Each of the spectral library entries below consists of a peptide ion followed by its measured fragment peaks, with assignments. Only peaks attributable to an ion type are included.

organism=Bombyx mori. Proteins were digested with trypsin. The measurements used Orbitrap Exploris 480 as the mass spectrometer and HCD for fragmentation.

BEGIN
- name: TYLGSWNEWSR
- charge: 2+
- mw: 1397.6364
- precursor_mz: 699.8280
mass 159.093; I 49.7; ann immonium W
mass 175.120; I 14.0; ann y1
mass 237.125; I 100.0; ann a2
mass 265.120; I 32.9; ann b2
mass 448.233; I 7.7; ann y3
mass 691.323; I 14.7; ann y5
mass 877.403; I 11.2; ann y6
mass 964.434; I 12.5; ann y7
mass 1021.455; I 58.8; ann y8
mass 1134.542; I 40.6; ann y9
END
Probability: 0.99

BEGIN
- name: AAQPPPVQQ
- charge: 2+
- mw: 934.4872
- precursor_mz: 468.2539
mass 101.072; I 100.0; ann immonium Q
mass 115.087; I 22.5; ann a2
mass 130.050; I 35.4; ann y1-NH3
mass 143.082; I 33.3; ann b2
mass 147.077; I 52.2; ann y1
mass 257.125; I 28.0; ann y2-H2O
mass 258.108; I 20.4; ann y2-NH3
mass 271.142; I 14.5; ann b3
mass 275.134; I 10.3; ann y2
mass 294.182; I 15.2; ann internal PPV
mass 391.236; I 32.4; ann internal PPPV
mass 422.244; I 13.6; ann internal PPVQ
mass 465.247; I 10.7; ann b5
mass 519.296; I 16.5; ann internal PPPVQ
mass 568.313; I 44.9; ann y5
mass 665.368; I 36.3; ann y6
END
Probability: 0.99